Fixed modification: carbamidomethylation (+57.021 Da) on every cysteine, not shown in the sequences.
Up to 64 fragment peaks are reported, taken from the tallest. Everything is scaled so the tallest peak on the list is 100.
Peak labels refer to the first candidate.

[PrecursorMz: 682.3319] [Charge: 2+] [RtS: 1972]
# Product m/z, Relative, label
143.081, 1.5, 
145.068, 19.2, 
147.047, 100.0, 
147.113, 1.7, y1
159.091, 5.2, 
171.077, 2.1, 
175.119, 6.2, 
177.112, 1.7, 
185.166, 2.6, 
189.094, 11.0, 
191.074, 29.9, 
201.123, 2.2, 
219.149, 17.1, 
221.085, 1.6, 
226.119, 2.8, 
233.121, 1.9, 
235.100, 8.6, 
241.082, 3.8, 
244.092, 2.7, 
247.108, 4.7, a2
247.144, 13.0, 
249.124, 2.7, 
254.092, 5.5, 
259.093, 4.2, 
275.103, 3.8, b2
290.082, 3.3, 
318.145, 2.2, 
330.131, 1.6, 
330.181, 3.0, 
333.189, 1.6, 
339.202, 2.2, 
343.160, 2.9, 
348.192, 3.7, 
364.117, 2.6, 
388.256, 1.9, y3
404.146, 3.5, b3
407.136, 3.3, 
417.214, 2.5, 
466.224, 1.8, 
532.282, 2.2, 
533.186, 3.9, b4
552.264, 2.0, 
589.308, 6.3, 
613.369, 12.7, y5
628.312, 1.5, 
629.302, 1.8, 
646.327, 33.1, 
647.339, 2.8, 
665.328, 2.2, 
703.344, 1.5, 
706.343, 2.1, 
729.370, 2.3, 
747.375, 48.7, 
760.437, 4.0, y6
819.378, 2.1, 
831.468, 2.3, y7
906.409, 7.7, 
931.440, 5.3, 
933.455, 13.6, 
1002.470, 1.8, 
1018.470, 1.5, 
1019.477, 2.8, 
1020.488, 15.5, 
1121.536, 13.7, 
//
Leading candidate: (pyro)-QYEEAFPQLQK, probable, 90%
Theoretical neutral mass: 1362.6456 Da | Precursor error: +2.7 ppm | Bonds covered: 7 of 10 | Stretches of unproven order: Q1-Y2, P7-Q8, L9-Q10

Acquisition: Digestion was done with trypsin. The mass spectrometer used was Orbitrap Exploris 240, with HCD as the fragmentation method.